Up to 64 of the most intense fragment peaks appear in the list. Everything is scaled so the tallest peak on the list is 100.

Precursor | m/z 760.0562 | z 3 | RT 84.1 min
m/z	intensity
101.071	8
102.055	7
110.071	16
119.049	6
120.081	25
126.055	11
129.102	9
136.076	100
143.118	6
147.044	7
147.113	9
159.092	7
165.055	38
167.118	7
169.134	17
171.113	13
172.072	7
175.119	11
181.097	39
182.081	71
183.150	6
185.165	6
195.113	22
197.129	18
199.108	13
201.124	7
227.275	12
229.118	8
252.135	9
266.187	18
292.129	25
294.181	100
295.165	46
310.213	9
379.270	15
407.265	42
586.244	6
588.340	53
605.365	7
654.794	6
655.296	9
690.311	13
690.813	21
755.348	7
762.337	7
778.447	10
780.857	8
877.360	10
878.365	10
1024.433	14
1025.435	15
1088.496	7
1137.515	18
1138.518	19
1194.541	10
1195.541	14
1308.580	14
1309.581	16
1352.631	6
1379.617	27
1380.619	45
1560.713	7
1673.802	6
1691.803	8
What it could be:
* YQFWHDFLGNAPTIPPVLY [fairly high]
Modifications: none
Monoisotopic mass: 2277.1259 Da
Share of listed intensity explained: 80%
Bonds covered: 11 of 18
Precursor neutral mass: 2277.147 Da
Cleavage: one end was not made by the enzyme
Annotation:
  136.08 Imm-Y
  294.18 int. PPV
  182.08 y1+
  588.34 y5+
  295.17 y2+
  1380.62 b11+ M+1
  407.27 int. IPPV
  181.10 int. PT-H2O
  1379.62 b11+
  120.08 Imm-F
  292.13 b2+
  195.11 int. PP
  690.81 b11++ M+1
  1138.52 b8+ M+1
  197.13 int. PV
  1137.52 b8+
  169.13 int. PV-CO
  110.07 Imm-H
  1309.58 b10+ M+1
  1025.44 b7+ M+1
  1308.58 b10+
  1024.43 b7+
  1195.54 b9+ M+1
  690.31 b11++
  171.11 int. LG
  199.11 int. PT
  1194.54 b9+
  878.37 b6+ M+1
  877.36 b6+
  310.21 int. PVL
  101.07 Imm-Q
  780.86 b13-NH3++
  605.37 int. PTIPPV
  762.34 b5+
  167.12 int. PP-CO
  159.09 Imm-W
  172.07 int. GN
  143.12 int. LG-CO
  654.79 b10++
  586.24 int. FWHD

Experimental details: The proteins had been digested by trypsin. Note that fragmentation was by HCD.